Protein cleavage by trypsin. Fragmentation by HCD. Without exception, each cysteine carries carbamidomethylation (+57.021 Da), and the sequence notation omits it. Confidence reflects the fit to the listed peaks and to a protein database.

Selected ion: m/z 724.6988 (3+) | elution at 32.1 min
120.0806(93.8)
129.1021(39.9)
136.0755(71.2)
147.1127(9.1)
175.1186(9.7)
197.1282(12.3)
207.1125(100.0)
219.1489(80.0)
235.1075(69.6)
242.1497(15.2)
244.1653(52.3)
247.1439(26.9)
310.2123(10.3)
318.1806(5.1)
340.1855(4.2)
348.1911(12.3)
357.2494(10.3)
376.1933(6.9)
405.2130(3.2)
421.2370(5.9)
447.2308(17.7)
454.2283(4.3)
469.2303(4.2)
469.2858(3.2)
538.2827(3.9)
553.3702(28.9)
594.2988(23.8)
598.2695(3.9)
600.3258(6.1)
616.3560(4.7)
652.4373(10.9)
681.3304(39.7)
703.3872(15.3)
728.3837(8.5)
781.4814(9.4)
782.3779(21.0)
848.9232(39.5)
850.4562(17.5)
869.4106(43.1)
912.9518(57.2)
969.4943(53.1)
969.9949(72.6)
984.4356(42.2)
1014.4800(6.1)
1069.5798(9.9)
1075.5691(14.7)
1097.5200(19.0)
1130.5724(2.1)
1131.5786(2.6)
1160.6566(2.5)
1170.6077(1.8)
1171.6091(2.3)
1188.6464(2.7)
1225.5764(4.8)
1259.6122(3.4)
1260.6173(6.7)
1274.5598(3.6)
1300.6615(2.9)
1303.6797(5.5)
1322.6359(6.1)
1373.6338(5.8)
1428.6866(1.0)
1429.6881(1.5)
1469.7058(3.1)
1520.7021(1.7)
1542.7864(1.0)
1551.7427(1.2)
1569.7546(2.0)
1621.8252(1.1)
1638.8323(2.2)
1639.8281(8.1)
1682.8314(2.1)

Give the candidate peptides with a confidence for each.
AYLQARFPQLDSTSFANSR (high, 99%)

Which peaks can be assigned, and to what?
immonium F: 120.0806
immonium Y: 136.0755
y1: 175.1186
a2: 207.1125
b2: 235.1075
int(LQ): 242.1497
b3: 348.1911
y3: 376.1933
int(YLQ): 405.2130
y4: 447.2308
int(PQLD): 454.2283
int(LQAR): 469.2858
b9²⁺: 538.2827
y5: 594.2988
y6: 681.3304
b6: 703.3872
y7: 782.3779
y15²⁺: 848.9232
b7: 850.4562
y8: 869.4106
y16²⁺: 912.9518
y17²⁺: 969.4943
y17²⁺ iso1: 969.9949
y9: 984.4356
b9: 1075.5691
y10: 1097.5200
a10: 1160.6566
b10: 1188.6464
y11: 1225.5764
b11: 1303.6797
y12: 1322.6359
y13: 1469.7058

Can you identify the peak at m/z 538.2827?
m/z 538.2827 is labelled b9²⁺, which refers to the first 9 residues (AYLQARFPQ), charge 2+.

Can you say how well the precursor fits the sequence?
Since the calculated m/z is 724.6993, the error works out to -0.6 ppm.

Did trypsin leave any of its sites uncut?
The enzyme failed to cut after R6, giving a count of 1.